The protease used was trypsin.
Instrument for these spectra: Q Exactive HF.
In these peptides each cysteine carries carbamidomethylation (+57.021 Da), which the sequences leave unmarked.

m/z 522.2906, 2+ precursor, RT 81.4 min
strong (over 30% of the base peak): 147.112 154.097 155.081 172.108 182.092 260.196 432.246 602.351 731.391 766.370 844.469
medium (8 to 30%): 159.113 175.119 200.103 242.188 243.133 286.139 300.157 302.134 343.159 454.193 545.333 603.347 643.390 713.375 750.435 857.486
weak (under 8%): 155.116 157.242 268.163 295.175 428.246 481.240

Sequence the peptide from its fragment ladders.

Neutral mass 1042.567 Da (precursor m/z 522.2906, 2+).

The y series is read from the C-terminus and starts from water plus a proton (19.018):
y1 147.112: +128.094 = K
y2 260.196: +113.084 = L/I
y4 432.246: +172.050 = a mass that would fit D + G
y5 545.333: +113.087 = L/I
y6 602.351: +57.018 = G
y7 731.391: +129.040 = E
y8 844.469: +113.078 = L/I
Intact peptide (MH+) less the final y ion: 199.10 = a mass that would fit A + Q

These singly charged ions give only part of the sequence: <199.10>LEGL<172.050>LK. Leu and Ile weigh the same, so both are written L.

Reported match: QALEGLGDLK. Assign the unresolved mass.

QA accounts for the 199.10 gap (calc. 199.096).
GD accounts for the 172.050 gap (calc. 172.048).
Calculated mass 1042.566 Da; observed 1042.567 Da.

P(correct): 0.99
Ions assigned:
y1 147.112
a2 172.108
b2-H2O 182.092
b2 200.103
y2-H2O 242.188
internal LE 243.133
y2 260.196
internal LGD 286.139
b3-H2O 295.175
internal LEG 300.157
internal GLGD 343.159
y4 432.246
b5-H2O 481.240
y5 545.333
y6 602.351
y7-H2O 713.375
y7 731.391
b8-H2O 766.370
y8 844.469